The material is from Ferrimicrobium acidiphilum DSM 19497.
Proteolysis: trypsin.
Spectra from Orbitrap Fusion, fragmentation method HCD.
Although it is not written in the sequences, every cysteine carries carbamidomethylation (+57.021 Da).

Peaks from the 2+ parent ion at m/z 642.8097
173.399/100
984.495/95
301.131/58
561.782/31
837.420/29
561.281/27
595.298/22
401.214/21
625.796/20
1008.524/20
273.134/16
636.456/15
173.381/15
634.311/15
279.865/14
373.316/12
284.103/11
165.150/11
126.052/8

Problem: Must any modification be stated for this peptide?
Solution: No, none to report.

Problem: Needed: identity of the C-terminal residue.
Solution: Arginine, R.

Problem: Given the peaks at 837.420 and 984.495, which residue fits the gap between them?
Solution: Here the gap is 147.075, a match for phenylalanine (F) with its residue mass of 147.068.

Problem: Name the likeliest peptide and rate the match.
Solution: YHFELGHPER
Reliability: 99%

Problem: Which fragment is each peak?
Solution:
m/z 273.134: a2+
m/z 301.131: b2+
m/z 401.214: y3+
m/z 561.281: y9++
m/z 561.782: y9++ isotope
m/z 595.298: y5+
m/z 837.420: y7+
m/z 984.495: y8+

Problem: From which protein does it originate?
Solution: L-lysine--8-amino-7-oxononanoate transaminase (bioK2, A0A0D8FS89), residues 119 to 128.

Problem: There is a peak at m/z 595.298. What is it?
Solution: The ion at m/z 595.298 is y5+, corresponding to the last 5 residues (GHPER), charge 1+.

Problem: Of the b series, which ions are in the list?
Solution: b2.

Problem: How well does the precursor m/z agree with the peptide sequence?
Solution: The error is +0.1 ppm, given a calculated m/z of 642.8096.